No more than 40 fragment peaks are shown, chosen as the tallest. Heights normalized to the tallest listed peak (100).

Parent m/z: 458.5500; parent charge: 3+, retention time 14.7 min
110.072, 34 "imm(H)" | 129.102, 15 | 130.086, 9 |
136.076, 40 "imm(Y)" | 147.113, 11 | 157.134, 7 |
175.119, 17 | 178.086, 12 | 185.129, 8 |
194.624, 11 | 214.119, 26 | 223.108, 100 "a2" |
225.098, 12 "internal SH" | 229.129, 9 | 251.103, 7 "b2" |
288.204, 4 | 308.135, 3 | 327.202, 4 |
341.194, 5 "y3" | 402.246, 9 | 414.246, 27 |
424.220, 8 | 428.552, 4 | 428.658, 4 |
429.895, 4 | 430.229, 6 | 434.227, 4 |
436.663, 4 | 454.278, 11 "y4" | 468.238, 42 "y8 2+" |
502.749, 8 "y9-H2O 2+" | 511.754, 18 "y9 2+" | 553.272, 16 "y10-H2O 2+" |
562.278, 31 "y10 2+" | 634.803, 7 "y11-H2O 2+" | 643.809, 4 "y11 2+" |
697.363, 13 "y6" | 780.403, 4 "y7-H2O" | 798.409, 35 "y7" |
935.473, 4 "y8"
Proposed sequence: SYTSHTNEIHKG
Probability correct: 0.90
Competing matches: nothing close
Calculated mass: 1372.6371 Da
Precursor error: -6.5 ppm
Protein's organism: Homo sapiens
Measured neutral mass: 1372.628 Da
Residues the ladder does not order: N7-E8, H10-G12

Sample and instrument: The sample is from Homo sapiens. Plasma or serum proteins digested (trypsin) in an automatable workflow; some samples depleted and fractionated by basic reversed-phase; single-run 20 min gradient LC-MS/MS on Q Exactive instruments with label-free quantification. Fragmented using HCD.